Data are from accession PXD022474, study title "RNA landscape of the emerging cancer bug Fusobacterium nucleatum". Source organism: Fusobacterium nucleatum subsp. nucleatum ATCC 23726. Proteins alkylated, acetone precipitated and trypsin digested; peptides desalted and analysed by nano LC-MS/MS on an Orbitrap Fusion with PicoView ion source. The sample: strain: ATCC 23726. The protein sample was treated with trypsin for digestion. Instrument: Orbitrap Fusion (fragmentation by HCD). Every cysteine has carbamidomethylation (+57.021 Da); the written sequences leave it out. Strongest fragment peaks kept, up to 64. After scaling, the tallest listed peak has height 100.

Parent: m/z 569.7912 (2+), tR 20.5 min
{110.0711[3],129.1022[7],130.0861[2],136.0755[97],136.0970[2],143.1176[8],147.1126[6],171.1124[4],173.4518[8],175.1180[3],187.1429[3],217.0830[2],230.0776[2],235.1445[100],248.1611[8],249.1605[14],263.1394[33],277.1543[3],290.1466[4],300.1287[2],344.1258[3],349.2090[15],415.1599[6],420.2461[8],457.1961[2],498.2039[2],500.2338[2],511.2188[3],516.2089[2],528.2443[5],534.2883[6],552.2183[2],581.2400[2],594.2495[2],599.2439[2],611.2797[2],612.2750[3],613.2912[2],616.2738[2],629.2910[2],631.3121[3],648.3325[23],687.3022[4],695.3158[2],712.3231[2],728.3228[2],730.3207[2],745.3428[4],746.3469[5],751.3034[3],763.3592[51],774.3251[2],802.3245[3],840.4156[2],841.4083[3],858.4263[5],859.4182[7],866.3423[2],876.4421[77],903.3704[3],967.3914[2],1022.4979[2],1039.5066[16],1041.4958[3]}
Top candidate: VYLDNNATTK
Reliability: high, 99%
Error: +1.1 ppm; Protein: Cysteine desulfurase (nifS, D5RE20); Protein positions: 3-12; Taxon: Fusobacterium nucleatum; Measured neutral mass: 1137.568 Da
Fragment ions: 129.10 = y1-H2O; 130.09 = y1-NH3; 136.08 = immonium Y; 147.11 = y1; 230.08 = internal DN; 235.14 = a2; 248.16 = y2; 249.16 = internal YL-CO; 263.14 = b2; 277.15 = internal YL; 300.13 = internal NNA; 349.21 = y3; 415.16 = internal DNNA; 420.25 = y4; 534.29 = y5; 648.33 = y6; 745.34 = y7-H2O; 763.36 = y7; 858.43 = y8-H2O; 859.42 = y8-NH3; 876.44 = y8; 1039.51 = y9